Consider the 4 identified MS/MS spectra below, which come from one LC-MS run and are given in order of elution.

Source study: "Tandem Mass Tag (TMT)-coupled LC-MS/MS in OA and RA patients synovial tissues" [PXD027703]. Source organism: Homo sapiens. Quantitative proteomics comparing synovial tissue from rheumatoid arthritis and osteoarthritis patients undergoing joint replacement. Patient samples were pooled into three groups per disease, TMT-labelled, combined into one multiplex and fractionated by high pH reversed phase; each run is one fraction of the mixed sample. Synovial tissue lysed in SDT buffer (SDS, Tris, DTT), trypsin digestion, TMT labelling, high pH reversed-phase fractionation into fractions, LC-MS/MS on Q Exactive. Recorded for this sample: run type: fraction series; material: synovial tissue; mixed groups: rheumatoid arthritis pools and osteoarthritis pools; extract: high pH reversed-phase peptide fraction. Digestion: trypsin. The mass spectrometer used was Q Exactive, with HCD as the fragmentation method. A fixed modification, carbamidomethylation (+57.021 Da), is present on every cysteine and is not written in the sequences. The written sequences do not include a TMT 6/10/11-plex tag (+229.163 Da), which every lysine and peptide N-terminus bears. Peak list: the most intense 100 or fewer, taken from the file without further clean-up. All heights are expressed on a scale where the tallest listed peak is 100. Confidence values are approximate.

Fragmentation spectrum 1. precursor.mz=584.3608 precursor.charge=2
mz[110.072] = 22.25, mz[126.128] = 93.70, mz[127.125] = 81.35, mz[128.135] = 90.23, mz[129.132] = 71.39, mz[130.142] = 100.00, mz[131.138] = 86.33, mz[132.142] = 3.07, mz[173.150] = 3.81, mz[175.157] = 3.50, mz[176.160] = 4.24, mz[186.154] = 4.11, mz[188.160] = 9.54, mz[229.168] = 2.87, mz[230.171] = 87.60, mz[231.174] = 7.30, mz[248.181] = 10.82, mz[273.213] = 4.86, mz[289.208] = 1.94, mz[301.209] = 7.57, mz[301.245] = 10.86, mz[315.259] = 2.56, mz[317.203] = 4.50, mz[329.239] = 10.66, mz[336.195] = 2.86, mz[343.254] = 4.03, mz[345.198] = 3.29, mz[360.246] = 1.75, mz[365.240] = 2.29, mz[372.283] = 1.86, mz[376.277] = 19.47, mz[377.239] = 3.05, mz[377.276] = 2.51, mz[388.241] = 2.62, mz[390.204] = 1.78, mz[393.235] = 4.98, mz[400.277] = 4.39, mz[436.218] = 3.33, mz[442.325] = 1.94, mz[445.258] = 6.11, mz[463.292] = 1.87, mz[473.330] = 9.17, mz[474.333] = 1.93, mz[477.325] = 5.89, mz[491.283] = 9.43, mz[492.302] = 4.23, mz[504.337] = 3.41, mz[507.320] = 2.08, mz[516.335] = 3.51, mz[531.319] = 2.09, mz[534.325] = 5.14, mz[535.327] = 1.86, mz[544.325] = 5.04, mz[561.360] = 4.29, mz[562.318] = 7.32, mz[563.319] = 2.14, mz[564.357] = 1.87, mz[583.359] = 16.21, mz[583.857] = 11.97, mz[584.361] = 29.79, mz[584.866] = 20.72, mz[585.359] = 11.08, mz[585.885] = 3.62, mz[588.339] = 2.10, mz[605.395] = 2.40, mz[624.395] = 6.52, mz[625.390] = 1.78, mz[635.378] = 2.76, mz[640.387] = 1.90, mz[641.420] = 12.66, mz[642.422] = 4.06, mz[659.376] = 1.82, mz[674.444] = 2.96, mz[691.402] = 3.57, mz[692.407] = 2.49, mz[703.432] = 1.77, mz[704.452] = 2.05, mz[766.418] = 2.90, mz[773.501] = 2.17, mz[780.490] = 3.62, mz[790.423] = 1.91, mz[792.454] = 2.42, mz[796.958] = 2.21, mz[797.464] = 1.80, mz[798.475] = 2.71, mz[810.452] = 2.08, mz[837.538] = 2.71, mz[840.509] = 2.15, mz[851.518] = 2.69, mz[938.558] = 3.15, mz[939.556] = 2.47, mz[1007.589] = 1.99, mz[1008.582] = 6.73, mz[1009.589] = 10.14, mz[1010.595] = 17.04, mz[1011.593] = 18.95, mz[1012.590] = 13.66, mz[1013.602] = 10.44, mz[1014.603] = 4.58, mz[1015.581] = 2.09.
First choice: SAGVFTK
Match probability: 85%
Calculated mass: 1166.7065 Da; Mass error: +0.5 ppm; Intensity explained: 66%; Source protein: Aldehyde dehydrogenase 1A1 (ALDH1A1, P00352)
Peaks accounted for:
126.13	reporter ion
127.13	reporter ion
128.14	reporter ion
129.13	reporter ion
130.14	reporter ion
131.14	reporter ion
132.14	reporter ion M+1
230.17	cleaved tag
231.17	cleaved tag M+1
289.21	a1
317.20	b1
360.25	a2
376.28	y1
377.28	y1 M+1
388.24	b2
445.26	b3
477.33	y2
516.34	a4
544.33	b4
584.36	precursor^2
584.87	precursor^2 M+1
624.40	y3
691.40	b5
692.41	b5 M+1
780.49	y5
792.45	b6
851.52	y6

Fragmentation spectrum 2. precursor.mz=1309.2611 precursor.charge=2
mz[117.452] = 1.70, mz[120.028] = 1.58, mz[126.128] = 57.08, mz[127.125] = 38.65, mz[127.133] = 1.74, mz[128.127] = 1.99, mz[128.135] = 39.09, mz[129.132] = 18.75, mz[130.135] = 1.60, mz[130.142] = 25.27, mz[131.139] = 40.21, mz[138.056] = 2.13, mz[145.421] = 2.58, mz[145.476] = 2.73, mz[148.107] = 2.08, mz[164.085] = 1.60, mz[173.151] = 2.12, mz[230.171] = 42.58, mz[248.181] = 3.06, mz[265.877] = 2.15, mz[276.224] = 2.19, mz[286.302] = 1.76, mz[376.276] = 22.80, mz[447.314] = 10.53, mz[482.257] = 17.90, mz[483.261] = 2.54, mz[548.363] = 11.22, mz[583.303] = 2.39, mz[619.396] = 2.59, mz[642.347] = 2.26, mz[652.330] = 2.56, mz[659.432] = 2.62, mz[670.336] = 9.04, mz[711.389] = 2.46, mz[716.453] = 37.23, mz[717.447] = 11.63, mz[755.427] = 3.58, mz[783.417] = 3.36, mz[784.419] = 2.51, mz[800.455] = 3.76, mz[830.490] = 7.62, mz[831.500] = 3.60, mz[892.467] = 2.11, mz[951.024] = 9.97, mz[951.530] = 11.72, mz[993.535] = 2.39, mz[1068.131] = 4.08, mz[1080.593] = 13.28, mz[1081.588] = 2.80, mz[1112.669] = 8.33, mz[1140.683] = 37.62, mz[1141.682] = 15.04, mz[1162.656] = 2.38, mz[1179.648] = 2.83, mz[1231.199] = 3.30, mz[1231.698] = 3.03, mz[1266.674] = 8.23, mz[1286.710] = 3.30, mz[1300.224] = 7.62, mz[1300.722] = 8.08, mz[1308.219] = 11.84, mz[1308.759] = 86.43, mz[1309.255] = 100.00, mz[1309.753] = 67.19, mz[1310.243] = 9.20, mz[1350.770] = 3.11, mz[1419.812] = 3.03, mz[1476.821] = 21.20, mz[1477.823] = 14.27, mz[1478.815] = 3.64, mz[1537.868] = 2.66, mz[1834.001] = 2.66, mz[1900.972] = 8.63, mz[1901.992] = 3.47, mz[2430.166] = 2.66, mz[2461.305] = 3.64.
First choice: HDTSLKPISVSYNPATAK picked at isotope +1
Match probability: 99%
Calculated mass: 2615.4891 Da; Intensity explained: 87%; Source protein: Carbonic anhydrase 1 (CA1, P00915)
Peaks accounted for:
126.13	reporter ion
127.13	reporter ion
127.13	reporter ion
128.13	reporter ion
128.14	reporter ion
129.13	reporter ion
130.14	reporter ion
130.14	reporter ion
131.14	reporter ion
230.17	cleaved tag
376.28	y1
447.31	y2
482.26	b2
483.26	b2 M+1
548.36	y3
583.30	b3
619.40	y4
652.33	b4-18
659.43	internal TSLK
670.34	b4
716.45	y5
755.43	a5
783.42	b5
784.42	b5 M+1
830.49	y6
831.50	y6 M+1
951.02	b13^2
951.53	b13^2 M+1
1068.13	y16^2
1080.59	y8
1081.59	y8 M+1
1140.68	b6
1141.68	b6 M+1
1179.65	y9
1266.67	y10
1300.22	precursor-17^2
1300.72	precursor-17^2 M+1
1308.76	precursor^2
1309.26	precursor^2 M+1
1309.75	precursor^2 M+2
1419.81	b9-18
1476.82	y12
1477.82	y12 M+1
1478.82	y12 M+2

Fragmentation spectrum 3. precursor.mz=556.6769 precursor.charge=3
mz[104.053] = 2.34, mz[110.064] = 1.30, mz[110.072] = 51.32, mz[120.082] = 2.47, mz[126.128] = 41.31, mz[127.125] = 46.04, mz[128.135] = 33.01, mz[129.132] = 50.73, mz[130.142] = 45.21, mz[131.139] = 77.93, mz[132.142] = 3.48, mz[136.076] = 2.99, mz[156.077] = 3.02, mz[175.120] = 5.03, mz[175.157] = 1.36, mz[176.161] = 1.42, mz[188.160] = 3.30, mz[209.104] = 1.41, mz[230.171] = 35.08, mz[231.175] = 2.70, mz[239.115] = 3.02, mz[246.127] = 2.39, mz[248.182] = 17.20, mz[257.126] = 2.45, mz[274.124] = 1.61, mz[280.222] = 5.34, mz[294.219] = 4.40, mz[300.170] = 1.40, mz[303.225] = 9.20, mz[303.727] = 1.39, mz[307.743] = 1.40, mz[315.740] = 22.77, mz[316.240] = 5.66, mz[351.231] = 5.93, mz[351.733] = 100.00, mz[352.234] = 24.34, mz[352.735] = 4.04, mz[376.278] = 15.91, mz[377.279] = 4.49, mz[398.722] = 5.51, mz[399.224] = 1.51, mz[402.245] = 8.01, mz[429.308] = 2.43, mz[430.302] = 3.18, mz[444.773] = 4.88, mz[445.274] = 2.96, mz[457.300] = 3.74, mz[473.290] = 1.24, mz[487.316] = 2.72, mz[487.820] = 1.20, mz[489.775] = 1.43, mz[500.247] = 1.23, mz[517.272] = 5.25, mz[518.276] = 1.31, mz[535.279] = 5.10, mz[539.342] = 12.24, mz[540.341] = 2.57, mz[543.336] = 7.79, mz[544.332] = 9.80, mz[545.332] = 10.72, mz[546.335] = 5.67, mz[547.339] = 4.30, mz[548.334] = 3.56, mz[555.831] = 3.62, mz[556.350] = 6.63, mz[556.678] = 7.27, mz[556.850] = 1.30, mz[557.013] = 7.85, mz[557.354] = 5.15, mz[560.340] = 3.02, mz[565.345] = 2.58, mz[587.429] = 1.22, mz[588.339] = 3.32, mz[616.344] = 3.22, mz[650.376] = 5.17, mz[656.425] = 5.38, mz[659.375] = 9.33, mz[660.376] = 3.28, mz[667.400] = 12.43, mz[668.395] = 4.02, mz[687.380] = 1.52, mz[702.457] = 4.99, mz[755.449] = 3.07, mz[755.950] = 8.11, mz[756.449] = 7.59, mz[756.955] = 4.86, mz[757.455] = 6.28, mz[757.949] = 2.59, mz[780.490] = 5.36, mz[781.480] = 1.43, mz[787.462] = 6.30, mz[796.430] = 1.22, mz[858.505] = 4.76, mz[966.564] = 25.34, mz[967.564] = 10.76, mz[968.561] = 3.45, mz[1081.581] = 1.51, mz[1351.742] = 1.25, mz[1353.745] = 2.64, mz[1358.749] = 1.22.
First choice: KN[Deamidated]WIQYK
Match probability: 99%
Calculated mass: 1667.0015 Da; Mass error: +4.4 ppm; Intensity explained: 64%; Source protein: Fibrinogen gamma chain (FGG, P02679)
Peaks accounted for:
126.13	reporter ion
127.13	reporter ion
128.14	reporter ion
129.13	reporter ion
130.14	reporter ion
131.14	reporter ion
132.14	reporter ion M+1
136.08	imm(Y)
230.17	cleaved tag
231.18	cleaved tag M+1
294.22	b1^2
351.73	b2^2
352.23	b2^2 M+1
352.74	b2^2 M+2
376.28	y1
377.28	y1 M+1
444.77	b3^2
445.27	b3^2 M+1
539.34	y2
540.34	y2 M+1
556.68	precursor^3
557.01	precursor^3 M+1
565.35	b5^2
587.43	b1
650.38	y3-17
667.40	y3
702.46	b2
780.49	y4
966.56	y5
967.56	y5 M+1
968.56	y5 M+2

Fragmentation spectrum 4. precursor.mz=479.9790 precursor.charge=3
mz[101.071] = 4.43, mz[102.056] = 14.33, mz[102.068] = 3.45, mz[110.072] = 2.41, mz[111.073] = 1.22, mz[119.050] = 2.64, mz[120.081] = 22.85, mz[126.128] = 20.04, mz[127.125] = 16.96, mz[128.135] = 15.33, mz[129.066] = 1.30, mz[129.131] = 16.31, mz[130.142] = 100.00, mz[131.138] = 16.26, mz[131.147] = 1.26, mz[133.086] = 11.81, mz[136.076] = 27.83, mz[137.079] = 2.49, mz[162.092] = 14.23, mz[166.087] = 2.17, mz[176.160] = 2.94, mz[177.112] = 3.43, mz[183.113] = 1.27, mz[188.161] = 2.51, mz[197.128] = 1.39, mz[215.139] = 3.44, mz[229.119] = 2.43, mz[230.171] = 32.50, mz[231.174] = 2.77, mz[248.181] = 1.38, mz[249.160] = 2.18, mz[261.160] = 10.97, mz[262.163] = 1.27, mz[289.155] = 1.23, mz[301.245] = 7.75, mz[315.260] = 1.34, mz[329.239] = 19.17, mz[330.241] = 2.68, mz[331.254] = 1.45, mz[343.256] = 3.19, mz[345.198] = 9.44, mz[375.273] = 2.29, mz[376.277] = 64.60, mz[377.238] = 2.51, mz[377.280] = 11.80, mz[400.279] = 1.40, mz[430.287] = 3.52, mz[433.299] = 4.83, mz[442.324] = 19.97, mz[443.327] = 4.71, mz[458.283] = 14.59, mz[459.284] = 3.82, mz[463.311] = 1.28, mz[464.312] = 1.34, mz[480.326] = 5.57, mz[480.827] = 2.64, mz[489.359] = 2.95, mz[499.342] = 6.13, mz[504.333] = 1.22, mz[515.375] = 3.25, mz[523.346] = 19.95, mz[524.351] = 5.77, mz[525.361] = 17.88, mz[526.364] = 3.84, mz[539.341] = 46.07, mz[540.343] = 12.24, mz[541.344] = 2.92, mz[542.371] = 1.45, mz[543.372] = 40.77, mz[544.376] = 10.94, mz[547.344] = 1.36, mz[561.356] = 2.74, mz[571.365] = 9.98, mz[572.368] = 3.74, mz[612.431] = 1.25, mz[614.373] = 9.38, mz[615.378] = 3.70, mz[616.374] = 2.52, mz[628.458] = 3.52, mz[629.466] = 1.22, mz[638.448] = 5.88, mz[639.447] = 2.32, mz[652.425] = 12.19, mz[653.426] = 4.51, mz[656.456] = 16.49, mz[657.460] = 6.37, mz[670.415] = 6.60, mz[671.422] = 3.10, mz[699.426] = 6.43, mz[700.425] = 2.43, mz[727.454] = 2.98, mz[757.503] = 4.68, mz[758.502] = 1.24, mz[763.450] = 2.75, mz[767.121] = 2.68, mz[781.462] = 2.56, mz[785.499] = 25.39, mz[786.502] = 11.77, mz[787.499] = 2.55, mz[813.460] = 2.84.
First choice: VLTLELYK picked at isotope +1
Match probability: 99%
Calculated mass: 1435.9056 Da; Intensity explained: 72%; Source protein: Creatine kinase M-type (CKM, P06732)
Peaks accounted for:
102.06	imm(E)
126.13	reporter ion
127.13	reporter ion
128.14	reporter ion
129.13	reporter ion
130.14	reporter ion
131.14	reporter ion
131.15	reporter ion
136.08	imm(Y)
137.08	imm(Y) M+1
197.13	internal LT-18
215.14	internal LT
230.17	cleaved tag
231.17	cleaved tag M+1
301.25	a1
329.24	b1
330.24	b1 M+1
376.28	y1
377.28	y1 M+1
442.32	b2
443.33	b2 M+1
515.38	a3
525.36	b3-18
526.36	b3-18 M+1
539.34	y2
540.34	y2 M+1
541.34	y2 M+2
543.37	b3
544.38	b3 M+1
628.46	a4
629.47	a4 M+1
638.45	b4-18
639.45	b4-18 M+1
652.43	y3
653.43	y3 M+1
656.46	b4
657.46	b4 M+1
757.50	a5
758.50	a5 M+1
763.45	y4-18
781.46	y4
785.50	b5
786.50	b5 M+1
787.50	b5 M+2